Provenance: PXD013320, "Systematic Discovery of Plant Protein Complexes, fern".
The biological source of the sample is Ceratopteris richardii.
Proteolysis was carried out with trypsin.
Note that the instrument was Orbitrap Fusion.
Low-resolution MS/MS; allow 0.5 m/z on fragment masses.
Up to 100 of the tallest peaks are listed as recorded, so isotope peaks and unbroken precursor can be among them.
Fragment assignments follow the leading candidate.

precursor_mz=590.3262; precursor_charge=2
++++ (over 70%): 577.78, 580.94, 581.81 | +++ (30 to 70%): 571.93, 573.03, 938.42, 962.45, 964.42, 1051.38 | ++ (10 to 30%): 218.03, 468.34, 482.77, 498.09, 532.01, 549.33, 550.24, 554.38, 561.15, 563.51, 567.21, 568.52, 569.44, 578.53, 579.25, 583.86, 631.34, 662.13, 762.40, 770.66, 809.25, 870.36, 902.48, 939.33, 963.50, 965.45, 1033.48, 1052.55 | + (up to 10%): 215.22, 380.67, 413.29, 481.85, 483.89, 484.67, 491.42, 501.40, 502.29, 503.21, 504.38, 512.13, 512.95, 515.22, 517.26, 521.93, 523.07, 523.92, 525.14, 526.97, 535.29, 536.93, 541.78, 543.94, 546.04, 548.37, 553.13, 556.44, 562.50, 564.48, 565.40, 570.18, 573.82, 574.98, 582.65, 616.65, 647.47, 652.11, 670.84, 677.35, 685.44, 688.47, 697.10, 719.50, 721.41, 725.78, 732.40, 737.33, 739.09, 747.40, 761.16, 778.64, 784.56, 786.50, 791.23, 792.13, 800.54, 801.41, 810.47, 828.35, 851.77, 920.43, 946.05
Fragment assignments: 218.03 (y2) | 549.33 (y5) | 580.94 (p-H2O^2) | 631.34 (b5) | 662.13 (y6) | 762.40 (b6) | 809.25 (y7) | 920.43 (y8-H2O) | 938.42 (y8) | 939.33 (y8 isotope) | 962.45 (b8) | 963.50 (b8 isotope) | 1033.48 (b9) | 1051.38 (y9) | 1052.55 (y9 isotope)
Assignment: KLEFLMAEAK - 99%
Elemental formula: C54H90N12O15S; Calculated monoisotopic mass: 1178.6369 Da; Mass error: +0.8 ppm; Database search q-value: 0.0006